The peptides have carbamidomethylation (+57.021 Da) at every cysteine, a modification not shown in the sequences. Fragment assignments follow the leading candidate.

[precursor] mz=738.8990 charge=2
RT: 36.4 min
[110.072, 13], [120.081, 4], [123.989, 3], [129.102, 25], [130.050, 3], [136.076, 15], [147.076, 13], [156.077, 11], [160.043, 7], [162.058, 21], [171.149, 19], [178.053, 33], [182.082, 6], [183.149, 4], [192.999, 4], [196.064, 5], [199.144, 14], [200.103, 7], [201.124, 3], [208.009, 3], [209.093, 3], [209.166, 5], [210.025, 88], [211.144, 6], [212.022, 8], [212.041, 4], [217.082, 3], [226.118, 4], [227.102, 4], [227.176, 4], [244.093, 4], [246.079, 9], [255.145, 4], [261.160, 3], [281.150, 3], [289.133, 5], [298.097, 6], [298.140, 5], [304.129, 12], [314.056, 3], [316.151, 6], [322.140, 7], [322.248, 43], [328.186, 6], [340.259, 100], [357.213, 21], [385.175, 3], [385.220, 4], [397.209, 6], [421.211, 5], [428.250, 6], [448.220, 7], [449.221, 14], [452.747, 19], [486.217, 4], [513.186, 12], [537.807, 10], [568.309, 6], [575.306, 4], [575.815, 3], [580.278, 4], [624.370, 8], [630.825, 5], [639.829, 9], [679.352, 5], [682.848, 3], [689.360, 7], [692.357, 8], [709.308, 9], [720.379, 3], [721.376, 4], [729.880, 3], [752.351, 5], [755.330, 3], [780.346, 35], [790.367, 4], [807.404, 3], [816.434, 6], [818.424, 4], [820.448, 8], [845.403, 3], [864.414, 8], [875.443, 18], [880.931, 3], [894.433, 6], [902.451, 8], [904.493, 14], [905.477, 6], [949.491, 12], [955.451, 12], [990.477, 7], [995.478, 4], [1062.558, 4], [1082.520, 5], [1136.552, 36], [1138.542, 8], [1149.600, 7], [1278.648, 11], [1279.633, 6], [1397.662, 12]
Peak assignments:
449.221 → y4
692.357 → y6 +SR
820.448 → y7 +K
949.491 → y8 +E
1149.600 → y10 +SI
575.306 → y10++
1278.648 → y11 +E
639.829 → y11++
689.360 → y12++ +V
199.144 → b2 +VV
328.186 → b3 +E
630.825 → y11-H2O++
397.209 → b4-H2O
171.149 → a2
729.880 → precursor-H2O++
Putative peptide: VVESIEKSRESTL (high, 90%)
Explained intensity: 13%
Cleavages seen: 7 of 12
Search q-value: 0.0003
From protein: Rho GTPase-activating protein 35 (ARHGAP35, Q9NRY4)
Taxon: Homo sapiens
Measured neutral mass: 1475.783 Da
Residues whose order the peaks leave open: S4-I5, S8-R9, E10-L13

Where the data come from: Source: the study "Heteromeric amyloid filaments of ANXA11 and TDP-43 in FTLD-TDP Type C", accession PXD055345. Taxon: Homo sapiens. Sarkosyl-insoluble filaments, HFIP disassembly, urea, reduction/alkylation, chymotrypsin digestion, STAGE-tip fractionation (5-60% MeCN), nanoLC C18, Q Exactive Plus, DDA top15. Peptides were generated by digestion with chymotrypsin. Spectra from Q Exactive Plus, fragmentation method HCD.